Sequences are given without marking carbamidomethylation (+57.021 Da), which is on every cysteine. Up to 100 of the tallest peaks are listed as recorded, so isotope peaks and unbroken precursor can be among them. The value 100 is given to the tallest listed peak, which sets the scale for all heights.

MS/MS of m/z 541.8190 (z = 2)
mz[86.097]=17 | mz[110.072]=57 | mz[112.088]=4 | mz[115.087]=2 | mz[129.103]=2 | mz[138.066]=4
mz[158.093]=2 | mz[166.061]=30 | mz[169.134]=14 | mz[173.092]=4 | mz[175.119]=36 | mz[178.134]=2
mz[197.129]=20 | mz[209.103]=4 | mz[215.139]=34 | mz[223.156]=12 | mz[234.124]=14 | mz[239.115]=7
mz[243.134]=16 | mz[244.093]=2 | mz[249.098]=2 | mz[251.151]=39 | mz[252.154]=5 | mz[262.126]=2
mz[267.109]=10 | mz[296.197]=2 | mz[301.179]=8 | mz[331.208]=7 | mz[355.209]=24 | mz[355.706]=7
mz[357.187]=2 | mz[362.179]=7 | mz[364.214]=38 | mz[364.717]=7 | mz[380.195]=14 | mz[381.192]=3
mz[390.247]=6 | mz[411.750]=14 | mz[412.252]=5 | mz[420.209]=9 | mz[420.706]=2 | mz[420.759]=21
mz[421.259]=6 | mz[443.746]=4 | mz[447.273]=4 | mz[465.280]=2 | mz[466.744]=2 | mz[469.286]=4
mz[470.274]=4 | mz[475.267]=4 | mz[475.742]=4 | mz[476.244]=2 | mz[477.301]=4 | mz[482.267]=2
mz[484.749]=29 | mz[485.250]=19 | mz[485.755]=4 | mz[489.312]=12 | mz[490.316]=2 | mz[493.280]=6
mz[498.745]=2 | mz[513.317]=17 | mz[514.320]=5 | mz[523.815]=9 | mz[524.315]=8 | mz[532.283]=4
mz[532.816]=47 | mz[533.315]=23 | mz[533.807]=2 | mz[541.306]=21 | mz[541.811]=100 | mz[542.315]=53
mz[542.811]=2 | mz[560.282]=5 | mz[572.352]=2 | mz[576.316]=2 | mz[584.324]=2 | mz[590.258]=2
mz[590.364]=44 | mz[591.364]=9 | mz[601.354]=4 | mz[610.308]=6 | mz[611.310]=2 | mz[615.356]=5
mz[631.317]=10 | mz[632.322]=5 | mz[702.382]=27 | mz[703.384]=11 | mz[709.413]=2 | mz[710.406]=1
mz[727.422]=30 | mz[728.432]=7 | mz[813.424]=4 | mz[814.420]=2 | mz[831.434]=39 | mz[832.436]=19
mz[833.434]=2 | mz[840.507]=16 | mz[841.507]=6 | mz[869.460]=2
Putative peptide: EILHTVSKR
Probability: 0.99
Molecular formula: C47H83N15O14
Monoisotopic mass: 1081.6244 Da
Share of listed intensity explained: 49%
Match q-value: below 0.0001
From protein: Enzyme putative FAD/NAD(P)-binding domain (FRAAL4528, Q0RH63)
Peak annotations: 86.10 = Imm-L/I | 110.07 = Imm-H | 112.09 = Imm-R-NH3 | 158.09 = y1-NH3 | 175.12 = y1 | 215.14 = a2 | 223.16 = int LH-CO | 239.12 = int HT | 243.13 = b2 | 251.15 = int LH | 252.15 = int LH isotope | 355.21 = y6-H2O²⁺ | 355.71 = y6-H2O²⁺ isotope | 364.21 = y6²⁺ | 364.72 = y6²⁺ isotope | 390.25 = y3 | 411.75 = y7-H2O²⁺ | 412.25 = y7-H2O²⁺ isotope | 420.76 = y7²⁺ | 421.26 = y7²⁺ isotope | 465.28 = a4 | 475.27 = b4-H2O | 477.30 = y8²⁺ | 489.31 = y4 | 490.32 = y4 isotope | 493.28 = b4 | 532.82 = parent-H2O²⁺ | 533.32 = parent-H2O²⁺ isotope | 572.35 = y5-H2O | 576.32 = b5-H2O | 590.36 = y5 | 591.36 = y5 isotope | 709.41 = y6-H2O | 727.42 = y6 | 728.43 = y6 isotope | 840.51 = y7 | 841.51 = y7 isotope

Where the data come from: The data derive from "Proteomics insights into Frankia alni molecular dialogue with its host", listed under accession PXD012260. Source species: Frankia alni ACN14a. Sample details: strain: ACN14a. Proteins were cut into peptides with trypsin. Acquisition instrument: Q Exactive.